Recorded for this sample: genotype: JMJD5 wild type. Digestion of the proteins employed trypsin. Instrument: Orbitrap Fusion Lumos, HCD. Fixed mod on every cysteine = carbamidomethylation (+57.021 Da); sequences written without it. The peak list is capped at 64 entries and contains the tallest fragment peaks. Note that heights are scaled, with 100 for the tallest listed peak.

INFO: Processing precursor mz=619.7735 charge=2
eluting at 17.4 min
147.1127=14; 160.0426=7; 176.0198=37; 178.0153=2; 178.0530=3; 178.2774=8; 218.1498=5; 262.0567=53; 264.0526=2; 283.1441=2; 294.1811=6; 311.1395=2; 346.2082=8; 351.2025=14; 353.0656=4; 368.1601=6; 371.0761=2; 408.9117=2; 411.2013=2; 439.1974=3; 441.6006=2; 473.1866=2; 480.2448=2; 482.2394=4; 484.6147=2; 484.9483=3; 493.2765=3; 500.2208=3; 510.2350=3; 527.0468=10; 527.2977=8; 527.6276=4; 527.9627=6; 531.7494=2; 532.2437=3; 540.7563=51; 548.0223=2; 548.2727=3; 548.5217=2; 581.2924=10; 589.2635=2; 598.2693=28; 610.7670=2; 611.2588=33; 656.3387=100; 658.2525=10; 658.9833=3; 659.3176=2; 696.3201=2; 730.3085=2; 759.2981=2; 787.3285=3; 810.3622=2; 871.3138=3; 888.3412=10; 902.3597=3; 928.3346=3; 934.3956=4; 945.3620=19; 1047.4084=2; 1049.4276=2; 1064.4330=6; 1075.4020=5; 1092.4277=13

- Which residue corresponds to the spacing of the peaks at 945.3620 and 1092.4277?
  Measured gap 147.0657 versus residue mass 147.0684: a match to phenylalanine (F).

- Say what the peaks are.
  m/z 147.1127: y(1)
m/z 294.1811: y(2)
m/z 351.2025: y(3)
m/z 473.1866: b(8)++
m/z 480.2448: y(4)
m/z 500.2208: NRND internal
m/z 531.7494: y(9)-H2O++
m/z 532.2437: y(9)-NH3++
m/z 540.7563: y(9)++
m/z 581.2924: y(5)
m/z 610.7670: prec-H2O++
m/z 611.2588: prec-NH3++
m/z 658.2525: b(5)
m/z 696.3201: y(6)
m/z 759.2981: b(6)
m/z 810.3622: y(7)
m/z 871.3138: b(7)-NH3
m/z 888.3412: b(7)
m/z 928.3346: b(8)-NH3
m/z 945.3620: b(8)
m/z 1064.4330: a(9)
m/z 1075.4020: b(9)-NH3
m/z 1092.4277: b(9)

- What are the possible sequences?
  (carb)-DNRNDTEGFK (confidence 0.85) / other (confidence 0.15)

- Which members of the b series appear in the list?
  b5, b6, b7, b8 and b9.

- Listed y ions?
  y1, y2, y3, y4, y5, y6, y7 and y9.

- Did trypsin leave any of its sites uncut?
  Number missed: 1, directly after R3.

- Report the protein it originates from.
  Breast cancer type 1 susceptibility protein (BRCA1, P38398, Homo sapiens), residues 821 to 830.